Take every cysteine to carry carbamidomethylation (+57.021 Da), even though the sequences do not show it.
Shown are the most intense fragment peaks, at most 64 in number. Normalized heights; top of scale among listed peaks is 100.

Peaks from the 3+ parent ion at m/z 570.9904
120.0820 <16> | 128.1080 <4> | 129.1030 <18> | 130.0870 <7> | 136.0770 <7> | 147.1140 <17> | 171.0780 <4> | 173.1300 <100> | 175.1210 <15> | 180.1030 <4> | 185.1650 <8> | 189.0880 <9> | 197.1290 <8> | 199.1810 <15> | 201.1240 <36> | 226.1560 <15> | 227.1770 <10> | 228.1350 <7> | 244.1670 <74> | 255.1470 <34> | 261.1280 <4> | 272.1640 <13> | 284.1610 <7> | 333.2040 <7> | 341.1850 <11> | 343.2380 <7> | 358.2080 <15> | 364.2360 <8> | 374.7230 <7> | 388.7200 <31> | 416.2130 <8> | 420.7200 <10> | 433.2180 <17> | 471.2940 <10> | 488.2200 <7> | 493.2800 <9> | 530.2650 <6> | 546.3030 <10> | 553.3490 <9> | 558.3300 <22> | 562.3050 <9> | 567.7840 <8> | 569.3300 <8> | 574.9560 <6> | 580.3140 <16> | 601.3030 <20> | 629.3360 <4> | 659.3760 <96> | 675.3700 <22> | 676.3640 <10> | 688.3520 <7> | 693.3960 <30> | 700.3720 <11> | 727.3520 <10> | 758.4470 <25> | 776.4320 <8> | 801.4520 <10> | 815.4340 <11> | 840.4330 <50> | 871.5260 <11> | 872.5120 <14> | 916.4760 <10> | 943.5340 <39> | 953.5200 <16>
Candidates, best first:
1. LLHESLM(ox)LVTSLNPK (confident)
Chemical formula: C76H131N19O23S
Intensity explained: 62%
Bonds covered: 13 of 14
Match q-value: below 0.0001
Order not shown by the fragments: none
Interpreted peaks: 129.1030 = y1-H2O; 130.0870 = y1-NH3; 147.1140 = y1; 171.0780 = internal-TS-H2O; 173.1300 = internal-SL-CO; 189.0880 = internal-TS; 199.1810 = a2; 201.1240 = internal-SL; 226.1560 = y2-H2O; 227.1770 = b2; 228.1350 = internal-LN; 244.1670 = y2; 261.1280 = internal-LM(ox); 341.1850 = y3-NH3; 358.2080 = y3; 364.2360 = b3; 416.2130 = internal-TSLN; 420.7200 = b7^2; 471.2940 = y4; 493.2800 = b4; 558.3300 = y5; 562.3050 = b5-H2O; 580.3140 = b5; 659.3760 = y6; 693.3960 = b6; 758.4470 = y7; 776.4320 = b7-CH4SO; 840.4330 = b7; 871.5260 = y8; 953.5200 = b8

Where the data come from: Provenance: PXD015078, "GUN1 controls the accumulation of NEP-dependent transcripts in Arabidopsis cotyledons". Sample organism: Arabidopsis thaliana. Sample conditions: strain: Col-0; genotype: wild type; material: seedlings (cotyledons); treatment: lincomycin; time: 6 days after sowing; extract: soluble protein fraction. Digestion enzyme: trypsin. MS instrument: Q Exactive.